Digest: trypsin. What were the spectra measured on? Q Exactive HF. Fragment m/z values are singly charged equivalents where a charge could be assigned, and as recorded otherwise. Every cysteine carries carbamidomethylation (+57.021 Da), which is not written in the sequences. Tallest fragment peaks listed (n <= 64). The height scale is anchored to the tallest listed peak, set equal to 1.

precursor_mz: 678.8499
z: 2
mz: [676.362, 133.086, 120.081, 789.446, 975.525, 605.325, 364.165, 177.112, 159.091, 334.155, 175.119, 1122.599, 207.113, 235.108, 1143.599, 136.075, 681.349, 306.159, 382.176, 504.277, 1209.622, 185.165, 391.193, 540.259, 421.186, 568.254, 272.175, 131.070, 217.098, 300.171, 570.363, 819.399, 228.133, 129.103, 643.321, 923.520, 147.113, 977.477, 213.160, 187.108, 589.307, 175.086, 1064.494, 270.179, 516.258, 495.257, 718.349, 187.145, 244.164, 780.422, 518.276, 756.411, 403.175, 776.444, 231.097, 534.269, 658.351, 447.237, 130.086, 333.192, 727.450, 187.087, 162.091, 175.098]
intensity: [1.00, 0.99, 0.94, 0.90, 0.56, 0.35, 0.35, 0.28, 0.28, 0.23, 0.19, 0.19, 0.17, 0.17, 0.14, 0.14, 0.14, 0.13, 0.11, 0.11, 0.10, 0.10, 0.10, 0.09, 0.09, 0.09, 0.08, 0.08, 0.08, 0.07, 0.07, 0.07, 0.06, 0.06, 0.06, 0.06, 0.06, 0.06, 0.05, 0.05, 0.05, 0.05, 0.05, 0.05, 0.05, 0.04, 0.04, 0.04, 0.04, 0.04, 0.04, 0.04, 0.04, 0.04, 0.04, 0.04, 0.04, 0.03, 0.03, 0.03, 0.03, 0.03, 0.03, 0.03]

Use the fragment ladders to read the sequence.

Precursor neutral mass is 1355.685 Da (m/z 678.8499, charge state 2+).

y series, C-terminal residue first, counted from water plus a proton (19.018):
y1 175.119: +156.101 = R
y3 391.193: +216.074 = a mass that would fit D + T, or E + S
y4 504.277: +113.084 = L/I
y5 605.325: +101.048 = T
y6 676.362: +71.037 = A
y7 789.446: +113.084 = L/I
y8 975.525: +186.079 = W
y9 1122.599: +147.074 = F
y10 1209.622: +87.023 = S
What is left from the last y ion to MH+: 147.07 = F

From the N-terminus, the b series, with one proton (1.007) as its origin:
b2 235.108: +234.101 = a mass that would fit A + Y, or F + S, or H + P
b3 382.176: +147.068 = F
b4 568.254: +186.078 = W

Combined: FSFWLATL[216.074 Da]R. These steps give only the mass of each gap. Leu and Ile weigh the same, so both are written L.

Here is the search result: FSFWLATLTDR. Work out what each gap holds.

216.074 = TD (calculated 216.075)
The peptide's calculated mass is 1355.687 Da.

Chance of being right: 0.99
Fragment ions: 120.081: imm. F | 159.091: imm. W | 175.119: y1 | 207.113: a2 | 217.098: b2-H2O | 235.108: b2 | 272.175: int. WL-CO | 300.171: int. WL | 306.159: int. FW-CO | 334.155: int. FW | 364.165: b3-H2O | 382.176: b3 | 391.193: y3 | 403.175: int. SFW-H2O | 421.186: int. SFW | 447.237: int. FWL | 504.277: y4 | 518.276: int. FWLA | 534.269: int. SFWL | 540.259: a4 | 568.254: b4 | 605.325: y5 | 658.351: y6-H2O | 676.362: y6 | 789.446: y7 | 975.525: y8 | 1122.599: y9 | 1209.622: y10